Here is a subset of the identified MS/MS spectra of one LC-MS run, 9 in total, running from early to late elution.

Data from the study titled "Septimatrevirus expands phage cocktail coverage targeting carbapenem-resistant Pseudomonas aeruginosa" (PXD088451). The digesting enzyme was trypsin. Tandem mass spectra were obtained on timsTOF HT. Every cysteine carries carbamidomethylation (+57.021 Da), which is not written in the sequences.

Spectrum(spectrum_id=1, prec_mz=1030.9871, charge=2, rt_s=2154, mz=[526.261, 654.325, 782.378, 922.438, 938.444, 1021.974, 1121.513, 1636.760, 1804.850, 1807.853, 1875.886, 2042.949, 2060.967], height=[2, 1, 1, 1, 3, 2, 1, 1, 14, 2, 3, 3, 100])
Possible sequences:
1) NAAPATGAGASAGGGSASASDLGSR (confidence 0.90)
Mods: none
Formula: C80H133N29O35
Bond coverage: 7 of 24
Order not shown by the fragments: N1-A2, P4-A5, G7-A8, G9-A10, S11-A12, G13-R25
Assignments: 526.26 -> b6, 654.33 -> b8, 782.38 -> b10, 922.44 -> b12-18, 938.44 -> y23(2+), 1021.97 -> precursor-18(2+), 1121.51 -> y13, 1636.76 -> y20, 1804.85 -> y22, 1875.89 -> y23, 2060.97 -> precursor

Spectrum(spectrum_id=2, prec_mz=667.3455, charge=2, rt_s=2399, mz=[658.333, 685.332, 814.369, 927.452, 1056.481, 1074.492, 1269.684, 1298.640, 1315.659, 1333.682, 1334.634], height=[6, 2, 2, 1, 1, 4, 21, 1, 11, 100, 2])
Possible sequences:
1) QVGREDELM[Oxidation]IK (confidence 0.90)
Mods: oxidation on M9
Formula: C55H96N16O20S
Bond coverage: 4 of 10
Order not shown by the fragments: Q1-D6, I10-K11
Assignments: 658.33 -> precursor-18(2+), 685.33 -> b6, 814.37 -> b7, 927.45 -> b8, 1056.48 -> b9-18, 1074.49 -> b9, 1333.68 -> precursor

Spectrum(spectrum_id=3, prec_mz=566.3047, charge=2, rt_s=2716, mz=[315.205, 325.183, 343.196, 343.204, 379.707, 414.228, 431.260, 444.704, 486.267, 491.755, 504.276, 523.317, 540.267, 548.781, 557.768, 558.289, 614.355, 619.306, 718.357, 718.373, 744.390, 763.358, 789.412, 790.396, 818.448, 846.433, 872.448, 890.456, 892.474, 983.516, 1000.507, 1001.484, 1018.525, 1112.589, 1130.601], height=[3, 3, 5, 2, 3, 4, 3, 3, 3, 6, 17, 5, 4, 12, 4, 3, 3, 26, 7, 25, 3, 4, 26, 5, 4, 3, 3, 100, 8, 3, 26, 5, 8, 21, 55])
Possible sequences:
1) LQTAVDSLER (confidence 0.99)
Mods: none
Formula: C47H82N14O18
Bond coverage: 6 of 9
Order not shown by the fragments: S7-R10
Assignments: 315.21 -> a3, 325.18 -> b3-18, 343.20 -> b3, 414.23 -> b4, 486.27 -> y4-18, 504.28 -> y4, 619.31 -> y5, 718.37 -> y6, 789.41 -> y7, 872.45 -> y8-18, 890.46 -> y8, 1000.51 -> y9-18, 1001.48 -> y9-17, 1018.53 -> y9

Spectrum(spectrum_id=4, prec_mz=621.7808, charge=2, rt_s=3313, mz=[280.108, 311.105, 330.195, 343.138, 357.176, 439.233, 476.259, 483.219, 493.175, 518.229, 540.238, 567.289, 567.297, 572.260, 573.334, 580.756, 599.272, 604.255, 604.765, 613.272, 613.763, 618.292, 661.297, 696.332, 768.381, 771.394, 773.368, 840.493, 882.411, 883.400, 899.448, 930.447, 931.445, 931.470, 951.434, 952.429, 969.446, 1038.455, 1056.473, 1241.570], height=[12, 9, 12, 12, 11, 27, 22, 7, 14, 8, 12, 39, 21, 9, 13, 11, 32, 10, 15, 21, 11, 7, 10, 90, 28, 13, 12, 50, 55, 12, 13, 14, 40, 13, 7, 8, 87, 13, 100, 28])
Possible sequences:
1) WSSWEQYTR (confidence 0.99)
Mods: none
Formula: C57H75N15O17
Bond coverage: 6 of 8
Order not shown by the fragments: Y7-R9
Assignments: 343.14 -> b3-18, 439.23 -> y3, 567.29 -> y4, 613.27 -> precursor-17(2+), 696.33 -> y5, 882.41 -> y6, 951.43 -> y7-18, 969.45 -> y7, 1038.46 -> y8-18, 1056.47 -> y8

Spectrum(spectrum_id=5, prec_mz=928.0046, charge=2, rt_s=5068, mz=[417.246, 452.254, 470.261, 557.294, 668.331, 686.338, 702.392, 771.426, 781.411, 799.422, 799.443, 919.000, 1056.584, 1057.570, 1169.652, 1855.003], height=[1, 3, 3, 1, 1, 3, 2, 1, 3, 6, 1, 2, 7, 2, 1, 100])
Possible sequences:
1) APTSISELPGTVWVIER (confidence 0.90)
Mods: none
Formula: C84H135N21O26
Bond coverage: 6 of 16
Order not shown by the fragments: A1-I5, P9-V12, W13-V14, I15-R17
Assignments: 417.25 -> y3, 452.25 -> b5-18, 470.26 -> b5, 557.29 -> b6, 668.33 -> b7-18, 686.34 -> b7, 702.39 -> y5, 771.43 -> a8, 781.41 -> b8-18, 799.42 -> b8, 919.00 -> precursor-18(2+), 1056.58 -> y9, 1855.00 -> precursor

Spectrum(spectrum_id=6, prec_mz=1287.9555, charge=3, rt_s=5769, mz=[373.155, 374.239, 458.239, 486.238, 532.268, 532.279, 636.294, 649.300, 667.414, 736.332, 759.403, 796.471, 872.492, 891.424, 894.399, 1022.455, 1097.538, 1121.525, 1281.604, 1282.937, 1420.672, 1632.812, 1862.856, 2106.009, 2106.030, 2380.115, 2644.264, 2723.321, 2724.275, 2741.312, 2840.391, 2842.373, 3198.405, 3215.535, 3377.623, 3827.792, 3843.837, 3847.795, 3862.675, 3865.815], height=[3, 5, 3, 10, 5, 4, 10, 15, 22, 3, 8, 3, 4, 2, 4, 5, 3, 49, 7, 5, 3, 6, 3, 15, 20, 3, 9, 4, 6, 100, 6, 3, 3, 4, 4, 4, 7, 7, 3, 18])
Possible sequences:
1) [Gln->pyro-Glu]-QNFIYSGTQVPPPADASPGGNFYGGGNAEILNLDEIR (confidence 0.90)
Mods: cyclisation to pyroglutamate on the N-terminus
Formula: C172H253N45O57
Bond coverage: 12 of 36
Order not shown by the fragments: Q1-F3, G7-T8, P12-S17, P18-I30, N32-L33, D34-R37
Assignments: 373.16 -> b3, 458.24 -> a4, 486.24 -> b4, 532.27 -> y4, 649.30 -> b5, 736.33 -> b6, 759.40 -> y6, 872.49 -> y7, 894.40 -> b8, 1022.46 -> b9, 1121.53 -> b10, 1420.67 -> y28(2+), 2106.03 -> y20, 2644.26 -> y26, 2723.32 -> y27-18, 2724.28 -> y27-17, 2741.31 -> y27, 2840.39 -> y28

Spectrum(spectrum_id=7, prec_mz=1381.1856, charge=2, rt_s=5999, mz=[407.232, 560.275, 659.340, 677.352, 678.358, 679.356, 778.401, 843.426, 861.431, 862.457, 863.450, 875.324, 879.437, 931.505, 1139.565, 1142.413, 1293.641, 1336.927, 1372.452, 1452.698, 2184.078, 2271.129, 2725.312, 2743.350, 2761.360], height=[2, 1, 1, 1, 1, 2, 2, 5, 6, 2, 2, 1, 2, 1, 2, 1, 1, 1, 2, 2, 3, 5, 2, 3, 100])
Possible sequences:
1) VDYLSVTTPYGISVSDWIEQTYPK (confidence 0.90)
Mods: none
Formula: C128H189N27O41
Bond coverage: 8 of 23
Order not shown by the fragments: V1-L4, P9-Y10, G11-I12, S13-T21, Y22-K24
Assignments: 407.23 -> y3, 560.28 -> b5-18, 659.34 -> b6-18, 677.35 -> b6, 778.40 -> b7, 861.43 -> b8-18, 879.44 -> b8, 1139.57 -> b10, 1452.70 -> y12, 2184.08 -> y19, 2271.13 -> y20, 2761.36 -> precursor

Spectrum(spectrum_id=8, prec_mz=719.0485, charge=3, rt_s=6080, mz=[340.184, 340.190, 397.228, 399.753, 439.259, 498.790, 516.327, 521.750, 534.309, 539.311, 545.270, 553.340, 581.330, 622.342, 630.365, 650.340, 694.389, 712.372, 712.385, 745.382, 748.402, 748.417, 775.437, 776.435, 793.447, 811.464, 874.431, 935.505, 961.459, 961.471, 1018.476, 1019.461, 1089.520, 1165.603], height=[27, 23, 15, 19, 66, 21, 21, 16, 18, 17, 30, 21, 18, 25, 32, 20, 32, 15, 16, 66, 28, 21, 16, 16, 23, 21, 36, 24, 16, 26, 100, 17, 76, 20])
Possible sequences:
1) AAPLEVSVSVIAGSEDDINLR (confidence 0.90)
Mods: none
Formula: C92H155N25O34
Bond coverage: 7 of 20
Order not shown by the fragments: A1-V6, S7-I11, D17-R21
Assignments: 340.19 -> int(PLE), 439.26 -> int(PLEV), 545.27 -> y10(2+), 581.33 -> b6, 630.37 -> y5, 650.34 -> b7-18, 745.38 -> y6, 874.43 -> y7, 935.51 -> b10-18, 961.46 -> y8, 1018.48 -> y9, 1089.52 -> y10

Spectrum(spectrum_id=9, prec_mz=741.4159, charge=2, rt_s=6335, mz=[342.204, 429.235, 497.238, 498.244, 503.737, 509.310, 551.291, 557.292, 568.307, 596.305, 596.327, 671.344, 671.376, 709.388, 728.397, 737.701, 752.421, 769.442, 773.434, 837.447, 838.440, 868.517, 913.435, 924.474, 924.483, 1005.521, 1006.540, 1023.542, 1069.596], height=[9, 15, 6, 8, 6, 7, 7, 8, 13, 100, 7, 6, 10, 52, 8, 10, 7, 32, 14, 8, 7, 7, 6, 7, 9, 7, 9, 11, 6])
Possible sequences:
1) [Gln->pyro-Glu]-QAISNVIQSVLEVV (confidence 0.90)
Mods: cyclisation to pyroglutamate on the N-terminus
Formula: C66H112N16O22
Bond coverage: 6 of 13
Order not shown by the fragments: Q1-N5, L11-V14
Assignments: 342.20 -> int(VLE), 429.24 -> int(SVLE), 497.24 -> b5, 568.31 -> a6, 596.31 -> b6, 709.39 -> b7, 773.43 -> y7, 837.45 -> b8, 868.52 -> y8-18, 924.48 -> b9, 1005.52 -> b10-18, 1006.54 -> b10-17, 1023.54 -> b10